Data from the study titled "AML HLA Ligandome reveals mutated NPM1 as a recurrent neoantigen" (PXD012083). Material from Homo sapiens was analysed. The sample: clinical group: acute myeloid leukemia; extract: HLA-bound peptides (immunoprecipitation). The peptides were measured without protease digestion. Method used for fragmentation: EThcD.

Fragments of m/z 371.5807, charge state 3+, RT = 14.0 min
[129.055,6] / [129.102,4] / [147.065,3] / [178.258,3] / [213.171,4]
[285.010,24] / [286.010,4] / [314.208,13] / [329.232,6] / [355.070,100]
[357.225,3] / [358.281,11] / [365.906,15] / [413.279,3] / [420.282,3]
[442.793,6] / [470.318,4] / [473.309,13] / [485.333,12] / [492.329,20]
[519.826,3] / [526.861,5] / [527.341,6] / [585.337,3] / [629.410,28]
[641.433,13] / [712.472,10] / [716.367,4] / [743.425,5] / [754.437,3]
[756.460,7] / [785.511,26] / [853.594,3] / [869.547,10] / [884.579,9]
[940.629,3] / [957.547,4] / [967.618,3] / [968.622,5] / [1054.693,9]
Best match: KVLDRRVVK (0.99)
Backbone bonds with an ion: 8 of 8 | Order taken from the database: none
Peak assignments:
| m/z | ion |
|---|---|
| 129.10 | y1-H2O |
| 329.23 | z3 |
| 358.28 | c3 |
| 365.91 | p-NH3^3 |
| 442.79 | c7^2 |
| 473.31 | c4 |
| 485.33 | z4 |
| 492.33 | c8^2 |
| 629.41 | c5 |
| 641.43 | z5 |
| 756.46 | z6 |
| 785.51 | c6 |
| 869.55 | z7 |
| 884.58 | c7 |
| 968.62 | z8 |